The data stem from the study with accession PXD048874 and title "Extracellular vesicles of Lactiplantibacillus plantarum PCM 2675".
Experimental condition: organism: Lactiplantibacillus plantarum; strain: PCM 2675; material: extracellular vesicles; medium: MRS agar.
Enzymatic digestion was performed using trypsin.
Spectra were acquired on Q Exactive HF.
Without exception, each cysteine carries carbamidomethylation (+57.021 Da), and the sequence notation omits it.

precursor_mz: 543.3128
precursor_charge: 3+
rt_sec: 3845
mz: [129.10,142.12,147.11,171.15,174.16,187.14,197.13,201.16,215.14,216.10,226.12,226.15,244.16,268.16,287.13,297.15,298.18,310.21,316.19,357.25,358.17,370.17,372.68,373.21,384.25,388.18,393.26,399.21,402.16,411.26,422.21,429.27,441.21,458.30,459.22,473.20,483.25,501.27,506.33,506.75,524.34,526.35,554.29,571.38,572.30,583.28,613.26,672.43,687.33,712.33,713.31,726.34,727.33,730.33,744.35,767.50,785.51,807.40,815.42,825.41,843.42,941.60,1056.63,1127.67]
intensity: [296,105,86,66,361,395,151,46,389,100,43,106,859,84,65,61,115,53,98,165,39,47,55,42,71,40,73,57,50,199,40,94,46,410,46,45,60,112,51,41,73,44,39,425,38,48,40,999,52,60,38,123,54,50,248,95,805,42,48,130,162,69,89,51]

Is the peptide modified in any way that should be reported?
No, none to report.

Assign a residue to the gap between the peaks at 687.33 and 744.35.
A difference of 57.02 is observed; it matches glycine (G), residue mass 57.02.

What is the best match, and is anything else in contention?
1) ITASQADGVLTITLPK	high, 99%

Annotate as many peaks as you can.
y1-H2O: 129.10
y1: 147.11
a2: 187.14
b2-H2O: 197.13
b2: 215.14
internal SQ: 216.10
y2-H2O: 226.15
y2: 244.16
b3-H2O: 268.16
internal ASQ: 287.13
internal TIT-H2O: 298.18
internal TIT: 316.19
y3: 357.25
internal ASQA: 358.17
b4: 373.21
y7-H2O++: 384.25
internal TASQ: 388.18
y7++: 393.26
internal SQAD: 402.16
internal LTIT: 429.27
y4: 458.30
b5-H2O: 483.25
b5: 501.27
b6-H2O: 554.29
y5: 571.38
b6: 572.30
y6: 672.43
b7: 687.33
b8-H2O: 726.34
b8: 744.35
y7-H2O: 767.50
y7: 785.51
a9: 815.42
b9-H2O: 825.41
b9: 843.42
y9: 941.60
y10: 1056.63
y11: 1127.67